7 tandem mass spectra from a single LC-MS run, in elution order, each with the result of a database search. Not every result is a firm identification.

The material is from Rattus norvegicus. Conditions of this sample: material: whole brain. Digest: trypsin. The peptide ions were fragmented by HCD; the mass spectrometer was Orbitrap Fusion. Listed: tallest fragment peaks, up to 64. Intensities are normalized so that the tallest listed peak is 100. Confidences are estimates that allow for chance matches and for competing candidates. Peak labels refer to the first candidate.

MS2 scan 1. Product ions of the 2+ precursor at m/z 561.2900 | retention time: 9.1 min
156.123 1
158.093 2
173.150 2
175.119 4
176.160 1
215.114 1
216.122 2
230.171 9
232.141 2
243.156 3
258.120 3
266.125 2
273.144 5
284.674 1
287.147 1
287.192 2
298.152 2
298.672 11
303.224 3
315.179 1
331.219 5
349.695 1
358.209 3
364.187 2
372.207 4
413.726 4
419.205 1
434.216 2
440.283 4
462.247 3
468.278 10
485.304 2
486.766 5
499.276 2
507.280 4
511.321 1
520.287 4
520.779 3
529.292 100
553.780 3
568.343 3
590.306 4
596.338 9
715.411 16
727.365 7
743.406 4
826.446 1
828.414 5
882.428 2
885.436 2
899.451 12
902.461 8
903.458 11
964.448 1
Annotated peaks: [(175.119, "y1 +R"), (232.141, "y2 +G"), (331.219, "b1 +(tmt)-T"), (468.278, "b2 +H"), (596.338, "b3 +Q"), (743.406, "b4 +F"), (372.207, "b4²⁺"), (158.093, "y1-NH3"), (215.114, "y2-NH3"), (315.179, "y3-CH4SO"), (462.247, "y4-CH4SO"), (590.306, "y5-CH4SO"), (727.365, "y6-CH4SO"), (826.446, "b5-CH4SO"), (303.224, "a1"), (440.283, "a2"), (568.343, "a3"), (715.411, "a4"), (529.292, "precursor-CH4SO²⁺"), (230.171, "cleaved tag")]
Assignment: (tmt)-THQFM(ox)GR
Assignment confidence: 99%
Order not shown by the fragments: none

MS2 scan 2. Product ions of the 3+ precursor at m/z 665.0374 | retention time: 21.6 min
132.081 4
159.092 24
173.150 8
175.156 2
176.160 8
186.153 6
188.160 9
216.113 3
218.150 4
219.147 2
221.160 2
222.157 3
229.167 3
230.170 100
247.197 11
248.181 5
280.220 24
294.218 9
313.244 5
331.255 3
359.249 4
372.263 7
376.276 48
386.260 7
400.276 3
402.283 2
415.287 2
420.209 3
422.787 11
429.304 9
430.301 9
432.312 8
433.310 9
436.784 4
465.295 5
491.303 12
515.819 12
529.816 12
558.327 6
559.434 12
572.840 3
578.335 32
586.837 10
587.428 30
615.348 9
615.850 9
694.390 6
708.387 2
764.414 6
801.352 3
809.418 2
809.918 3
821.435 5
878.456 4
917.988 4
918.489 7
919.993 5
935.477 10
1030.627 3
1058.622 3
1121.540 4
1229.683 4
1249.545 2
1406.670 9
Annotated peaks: [(376.276, "y1 +K(tmt)"), (491.303, "y2 +D"), (578.335, "y3 +S"), (764.414, "y4 +W"), (821.435, "y5 +G"), (878.456, "y6 +G"), (935.477, "y7 +G"), (1121.540, "y9 +GE"), (1406.670, "y12 +PST"), (587.428, "b1 +(tmt)-K(tmt)"), (294.218, "b1²⁺"), (386.260, "b3²⁺ +PS"), (436.784, "b4²⁺ +T"), (465.295, "b5²⁺ +G"), (1058.622, "b6 +E"), (529.816, "b6²⁺"), (558.327, "b7²⁺ +G"), (586.837, "b8²⁺ +G"), (1229.683, "b9 +G"), (615.348, "b9²⁺"), (708.387, "b10²⁺ +W"), (809.418, "b12²⁺ +SD"), (359.249, "y1-NH3"), (559.434, "a1"), (1030.627, "a6"), (159.092, "immonium W"), (230.170, "cleaved tag"), (615.850, "b9²⁺ isotope"), (809.918, "b12²⁺ isotope")]
Assignment: (tmt)-K(tmt)PSTGEGGGWSDK(tmt)
Assignment confidence: 99%
Order not shown by the fragments: P2-S3

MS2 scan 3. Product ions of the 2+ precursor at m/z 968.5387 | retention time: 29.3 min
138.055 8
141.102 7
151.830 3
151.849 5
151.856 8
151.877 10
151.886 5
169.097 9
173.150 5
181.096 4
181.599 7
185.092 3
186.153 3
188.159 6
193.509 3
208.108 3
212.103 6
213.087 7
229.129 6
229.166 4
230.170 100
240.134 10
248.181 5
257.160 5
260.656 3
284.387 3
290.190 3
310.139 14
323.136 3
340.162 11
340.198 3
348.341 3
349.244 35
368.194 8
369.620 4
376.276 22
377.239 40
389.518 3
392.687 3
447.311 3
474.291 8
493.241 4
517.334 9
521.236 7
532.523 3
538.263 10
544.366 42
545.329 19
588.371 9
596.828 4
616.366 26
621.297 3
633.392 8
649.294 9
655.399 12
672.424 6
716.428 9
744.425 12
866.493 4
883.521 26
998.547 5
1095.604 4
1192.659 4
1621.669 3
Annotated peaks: [(376.276, "y1 +K(tmt)"), (447.311, "y2 +A"), (544.366, "y3 +P"), (672.424, "y4 +Q"), (883.521, "y6 +PN"), (998.547, "y7 +D"), (1095.604, "y8 +P"), (1192.659, "y9 +P"), (596.828, "y9²⁺"), (377.239, "b1 +(tmt)-F"), (474.291, "b2 +P"), (545.329, "b3 +A"), (616.366, "b4 +A"), (744.425, "b5 +Q"), (655.399, "y4-NH3"), (866.493, "y6-NH3"), (349.244, "a1"), (517.334, "a3"), (588.371, "a4"), (716.428, "a5"), (141.102, "internal PA-CO"), (169.097, "internal PA"), (185.092, "internal PD-CO"), (212.103, "internal PN"), (213.087, "internal PD"), (240.134, "internal PAA"), (310.139, "internal PPD"), (340.162, "internal PNQ"), (368.194, "internal PAAQ"), (521.236, "internal PPDPN"), (649.294, "internal PPDPNQ"), (230.170, "cleaved tag")]
Assignment: (tmt)-FPAAQPPDPNQPAK(tmt)
Assignment confidence: 99%
Order not shown by the fragments: P9-N10

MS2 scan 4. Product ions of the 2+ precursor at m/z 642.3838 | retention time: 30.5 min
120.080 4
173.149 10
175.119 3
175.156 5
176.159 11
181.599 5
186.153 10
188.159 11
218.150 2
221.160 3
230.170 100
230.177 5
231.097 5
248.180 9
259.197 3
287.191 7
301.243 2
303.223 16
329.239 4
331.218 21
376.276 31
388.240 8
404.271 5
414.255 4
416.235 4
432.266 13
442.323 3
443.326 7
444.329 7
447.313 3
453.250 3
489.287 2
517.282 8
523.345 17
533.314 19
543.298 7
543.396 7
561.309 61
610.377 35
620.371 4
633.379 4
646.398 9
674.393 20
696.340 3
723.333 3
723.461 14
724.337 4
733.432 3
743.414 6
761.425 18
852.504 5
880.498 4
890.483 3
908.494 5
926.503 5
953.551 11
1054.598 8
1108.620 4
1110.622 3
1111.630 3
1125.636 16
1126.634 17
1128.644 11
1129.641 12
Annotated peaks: [(376.276, "y1 +K(tmt)"), (523.345, "y2 +F"), (723.461, "y4 +TV"), (852.504, "y5 +E"), (953.551, "y6 +T"), (331.218, "b1 +(tmt)-T"), (432.266, "b2 +T"), (561.309, "b3 +E"), (761.425, "b5 +TV"), (908.494, "b6 +F"), (414.255, "b2-H2O"), (543.298, "b3-H2O"), (743.414, "b5-H2O"), (890.483, "b6-H2O"), (303.223, "a1"), (404.271, "a2"), (533.314, "a3"), (733.432, "a5"), (880.498, "a6"), (633.379, "precursor-H2O²⁺"), (120.080, "immonium F"), (230.170, "cleaved tag")]
Assignment: (tmt)-TTETVFK(tmt)
Assignment confidence: 70%

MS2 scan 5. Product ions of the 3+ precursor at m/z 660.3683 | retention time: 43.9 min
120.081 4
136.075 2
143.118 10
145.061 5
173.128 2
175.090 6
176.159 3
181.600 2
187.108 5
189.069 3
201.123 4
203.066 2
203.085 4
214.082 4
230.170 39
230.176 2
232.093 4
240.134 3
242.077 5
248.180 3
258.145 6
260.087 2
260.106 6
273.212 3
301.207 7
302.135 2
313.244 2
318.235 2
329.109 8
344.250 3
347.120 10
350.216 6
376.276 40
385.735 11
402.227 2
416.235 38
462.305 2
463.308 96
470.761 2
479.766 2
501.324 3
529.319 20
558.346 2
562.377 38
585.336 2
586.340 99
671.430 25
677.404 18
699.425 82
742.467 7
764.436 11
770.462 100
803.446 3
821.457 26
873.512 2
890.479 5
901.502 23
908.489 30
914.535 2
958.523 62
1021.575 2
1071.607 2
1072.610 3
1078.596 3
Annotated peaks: [(376.276, "y1 +K(tmt)"), (463.308, "y2 +S"), (562.377, "y3 +V"), (677.404, "y4 +D"), (764.436, "y5 +S"), (821.457, "y6 +G"), (908.489, "y7 +S"), (1021.575, "y8 +I"), (1078.596, "y9 +G"), (301.207, "b1 +(tmt)-A"), (416.235, "b2 +D"), (529.319, "b3 +I"), (586.340, "b4 +G"), (699.425, "b5 +I"), (770.462, "b6 +A"), (901.502, "b7 +M"), (958.523, "b8 +G"), (1071.607, "b9 +I"), (803.446, "y6-H2O"), (402.227, "y6-H2O²⁺"), (890.479, "y7-H2O"), (273.212, "a1"), (501.324, "a3"), (558.346, "a4"), (671.430, "a5"), (742.467, "a6"), (873.512, "a7"), (145.061, "internal SG"), (173.128, "internal IS-CO"), (175.090, "internal AM-CO"), (187.108, "internal VS"), (189.069, "internal MG"), (201.123, "internal IS"), (203.066, "internal SD"), (203.085, "internal AM"), (214.082, "internal SGS-H2O"), (232.093, "internal SGS"), (240.134, "internal GIS-H2O"), (242.077, "internal GSD-H2O"), (258.145, "internal GIS"), (260.087, "internal GSD"), (260.106, "internal AMG"), (302.135, "internal SDV"), (347.120, "internal SGSD"), (230.170, "cleaved tag")]
Assignment: (tmt)-ADIGIAMGISGSDVSK(tmt)
Assignment confidence: 99%
Order not shown by the fragments: none

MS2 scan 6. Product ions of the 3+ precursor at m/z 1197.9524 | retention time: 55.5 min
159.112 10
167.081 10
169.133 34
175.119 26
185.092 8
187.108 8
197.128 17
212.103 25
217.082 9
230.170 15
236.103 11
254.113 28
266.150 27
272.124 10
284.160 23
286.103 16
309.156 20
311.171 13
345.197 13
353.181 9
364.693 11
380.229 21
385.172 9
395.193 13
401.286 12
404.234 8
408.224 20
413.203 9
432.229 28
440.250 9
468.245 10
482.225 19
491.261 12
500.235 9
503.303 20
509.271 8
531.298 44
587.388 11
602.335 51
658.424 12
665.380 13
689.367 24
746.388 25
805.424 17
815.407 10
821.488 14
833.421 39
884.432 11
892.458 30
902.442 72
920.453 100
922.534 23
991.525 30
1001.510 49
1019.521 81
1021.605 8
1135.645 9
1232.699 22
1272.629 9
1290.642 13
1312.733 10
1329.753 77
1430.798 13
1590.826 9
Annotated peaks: [(175.119, "y1 +R"), (401.286, "y3 +IL"), (587.388, "y5 +SV"), (658.424, "y6 +A"), (821.488, "y7 +Y"), (922.534, "y8 +T"), (1021.605, "y9 +V"), (1135.645, "y10 +N"), (1232.699, "y11 +P"), (1329.753, "y12 +P"), (665.380, "y12²⁺"), (1430.798, "y13 +T"), (1590.826, "y14 +C(cam)"), (345.197, "b1 +(tmt)-D"), (432.229, "b2 +S"), (531.298, "b3 +V"), (602.335, "b4 +A"), (689.367, "b5 +S"), (746.388, "b6 +G"), (833.421, "b7 +S"), (920.453, "b8 +S"), (1019.521, "b9 +V"), (1290.642, "b12 +PSS"), (1312.733, "y12-NH3"), (815.407, "b7-H2O"), (902.442, "b8-H2O"), (1001.510, "b9-H2O"), (1272.629, "b12-H2O"), (404.234, "a2"), (503.303, "a3"), (805.424, "a7"), (892.458, "a8"), (991.525, "a9"), (159.112, "internal SV-CO"), (167.081, "internal PS-H2O"), (169.133, "internal VP-CO"), (185.092, "internal PS"), (187.108, "internal SV"), (197.128, "internal VP"), (212.103, "internal PN"), (217.082, "internal SE"), (254.113, "internal PSS-H2O"), (266.150, "internal SVP-H2O"), (272.124, "internal PSS"), (284.160, "internal SVP"), (309.156, "internal PPN"), (311.171, "internal PNV"), (408.224, "internal PPNV"), (413.203, "internal PVSE"), (468.245, "internal PSSPV"), (500.235, "internal PVSES"), (509.271, "internal PPNVT"), (230.170, "cleaved tag")]
Assignment: (tmt)-DSVASGSSVPSSPVSESVLC(cam)TPPNVTYASVILR
Assignment confidence: 99%
Order not shown by the fragments: P10-S12, P13-L19, S29-V30

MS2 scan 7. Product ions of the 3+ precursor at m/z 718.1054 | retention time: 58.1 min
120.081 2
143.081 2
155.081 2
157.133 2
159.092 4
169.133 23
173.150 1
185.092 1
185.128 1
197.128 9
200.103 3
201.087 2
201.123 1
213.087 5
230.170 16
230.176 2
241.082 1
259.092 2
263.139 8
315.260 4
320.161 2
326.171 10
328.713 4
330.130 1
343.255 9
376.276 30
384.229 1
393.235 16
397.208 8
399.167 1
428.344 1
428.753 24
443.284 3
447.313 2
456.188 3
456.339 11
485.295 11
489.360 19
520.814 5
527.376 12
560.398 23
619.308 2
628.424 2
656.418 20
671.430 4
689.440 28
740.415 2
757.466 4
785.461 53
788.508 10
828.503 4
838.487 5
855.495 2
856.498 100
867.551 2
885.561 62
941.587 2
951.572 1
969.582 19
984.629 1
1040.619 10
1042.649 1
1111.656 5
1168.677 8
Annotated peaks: [(376.276, "y1 +K(tmt)"), (489.360, "y2 +L"), (560.398, "y3 +A"), (689.440, "y4 +E"), (788.508, "y5 +V"), (885.561, "y6 +P"), (443.284, "y6²⁺"), (984.629, "y7 +V"), (343.255, "b1 +(tmt)-I"), (456.339, "b2 +I"), (527.376, "b3 +A"), (656.418, "b4 +E"), (785.461, "b5 +E"), (856.498, "b6 +A"), (969.582, "b7 +I"), (1040.619, "b8 +A"), (1111.656, "b9 +A"), (1168.677, "b10 +G"), (671.430, "y4-H2O"), (867.551, "y6-H2O"), (838.487, "b6-H2O"), (951.572, "b7-H2O"), (315.260, "a1"), (428.344, "a2"), (628.424, "a4"), (757.466, "a5"), (828.503, "a6"), (941.587, "a7"), (143.081, "internal AA"), (157.133, "internal IA-CO"), (169.133, "internal VP-CO"), (185.128, "internal IA"), (197.128, "internal VP"), (200.103, "internal AAG"), (201.087, "internal AE"), (241.082, "internal EE-H2O"), (259.092, "internal EE"), (326.171, "internal PVE"), (330.130, "internal AEE"), (397.208, "internal PVEA"), (230.170, "cleaved tag")]
Assignment: (tmt)-IIAEEAIAAGVPVEALK(tmt)
Assignment confidence: 99%
Order not shown by the fragments: none